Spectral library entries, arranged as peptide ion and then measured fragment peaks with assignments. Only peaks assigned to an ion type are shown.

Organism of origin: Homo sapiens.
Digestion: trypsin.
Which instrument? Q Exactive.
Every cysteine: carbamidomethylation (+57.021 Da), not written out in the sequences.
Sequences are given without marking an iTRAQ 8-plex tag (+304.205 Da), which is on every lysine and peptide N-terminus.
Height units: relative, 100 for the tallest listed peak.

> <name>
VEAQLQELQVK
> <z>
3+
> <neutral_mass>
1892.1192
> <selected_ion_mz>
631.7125
mz=101.07 int=19 <Q immonium>;
mz=102.06 int=8 <E immonium>;
mz=305.21 int=29 <whole tag>;
mz=353.18 int=7 <int LQE-H2O>;
mz=371.19 int=9 <int LQE>;
mz=404.28 int=42 <b1>;
mz=451.32 int=100 <y1>;
mz=533.32 int=48 <b2>;
mz=550.38 int=39 <y2>;
mz=604.36 int=35 <b3>;
mz=661.42 int=18 <y3-NH3>;
mz=678.45 int=15 <y3>;
mz=704.42 int=8 <a4>;
mz=732.42 int=89 <b4>;
mz=791.53 int=8 <y4>;
mz=845.50 int=26 <b5>;
mz=973.56 int=10 <b6>;
mz=1102.61 int=14 <b7>
Certainty: 99%

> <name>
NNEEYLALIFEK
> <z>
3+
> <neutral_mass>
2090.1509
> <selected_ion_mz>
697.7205
mz=102.06 int=19 <E immonium>;
mz=136.08 int=100 <Y immonium>;
mz=305.21 int=27 <whole tag>;
mz=419.25 int=10 <b1>;
mz=451.32 int=92 <y1>;
mz=562.35 int=13 <y2-H2O>;
mz=580.36 int=30 <y2>;
mz=662.34 int=10 <b3>;
mz=727.42 int=34 <y3>;
mz=791.38 int=47 <b4>;
mz=954.44 int=43 <b5>;
mz=1067.53 int=12 <b6>;
mz=1138.56 int=21 <b7>
Certainty: 99%

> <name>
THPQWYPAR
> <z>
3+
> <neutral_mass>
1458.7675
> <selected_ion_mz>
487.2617
mz=110.07 int=100 <H immonium>;
mz=112.09 int=5 <R-NH3 immonium>;
mz=136.08 int=22 <Y immonium>;
mz=158.09 int=11 <y1-NH3>;
mz=175.12 int=49 <y1>;
mz=305.21 int=24 <whole tag>;
mz=326.18 int=14 <y3-NH3>;
mz=343.21 int=17 <y3>;
mz=384.72 int=6 <b4++>;
mz=406.26 int=13 <b1>;
mz=506.27 int=13 <y4>;
mz=515.32 int=9 <a2>;
mz=525.30 int=5 <b2-H2O>;
mz=543.31 int=8 <b2>;
mz=692.35 int=27 <y5>;
mz=803.38 int=8 <y6-NH3>;
mz=820.41 int=9 <y6>;
mz=917.45 int=5 <y7>
Certainty: 99%

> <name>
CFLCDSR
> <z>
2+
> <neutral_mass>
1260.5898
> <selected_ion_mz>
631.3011
mz=112.09 int=7 <R-NH3 immonium>;
mz=133.04 int=6 <C(cam) immonium>;
mz=158.09 int=17 <y1-NH3>;
mz=175.12 int=38 <y1>;
mz=245.12 int=9 <y2-NH3>;
mz=262.15 int=100 <y2>;
mz=437.24 int=4 <a1>;
mz=465.24 int=13 <b1>;
mz=537.21 int=6 <y4>;
mz=584.31 int=5 <a2>;
mz=612.31 int=9 <b2>;
mz=650.29 int=6 <y5>;
mz=725.40 int=5 <b3>;
mz=797.36 int=6 <y6>;
mz=1000.45 int=7 <b5>
Certainty: 95%

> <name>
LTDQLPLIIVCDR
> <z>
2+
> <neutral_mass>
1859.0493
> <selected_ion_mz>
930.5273
mz=158.09 int=12 <y1-NH3>;
mz=175.12 int=86 <y1>;
mz=290.15 int=11 <y2>;
mz=324.23 int=22 <int LPL>;
mz=390.30 int=23 <a1>;
mz=418.29 int=100 <b1>;
mz=437.31 int=12 <int LPLI>;
mz=450.18 int=12 <y3>;
mz=501.33 int=11 <b2-H2O>;
mz=549.24 int=16 <y4>;
mz=634.37 int=61 <b3>;
mz=662.33 int=15 <y5>;
mz=762.43 int=42 <b4>;
mz=847.52 int=10 <a5>;
mz=875.51 int=32 <b5>;
mz=985.55 int=71 <y8>;
mz=1085.65 int=11 <b7>;
mz=1098.64 int=13 <y9>;
mz=1209.67 int=10 <y10-NH3>;
mz=1226.69 int=29 <y10>;
mz=1341.72 int=10 <y11>;
mz=1442.77 int=30 <y12>
Certainty: 99%

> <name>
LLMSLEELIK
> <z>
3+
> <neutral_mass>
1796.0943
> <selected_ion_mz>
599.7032
mz=102.06 int=26 <E immonium>;
mz=104.05 int=11 <M immonium>;
mz=173.13 int=12 <int SL-CO>;
mz=201.12 int=9 <int SL>;
mz=215.14 int=8 <int LE-CO>;
mz=241.08 int=11 <int EE-H2O>;
mz=243.13 int=13 <int LE>;
mz=259.09 int=16 <int EE>;
mz=305.21 int=16 <whole tag>;
mz=390.30 int=8 <a1>;
mz=418.29 int=69 <b1>;
mz=451.32 int=100 <y1>;
mz=503.38 int=6 <a2>;
mz=531.38 int=58 <b2>;
mz=564.40 int=53 <y2>;
mz=634.42 int=3 <a3>;
mz=662.42 int=31 <b3>;
mz=677.48 int=12 <y3>;
mz=731.44 int=39 <b4-H2O>;
mz=749.45 int=28 <b4>;
mz=806.53 int=6 <y4>;
mz=844.52 int=10 <b5-H2O>;
mz=862.54 int=15 <b5>;
mz=991.58 int=21 <b6>;
mz=1120.62 int=21 <b7>
Certainty: 99%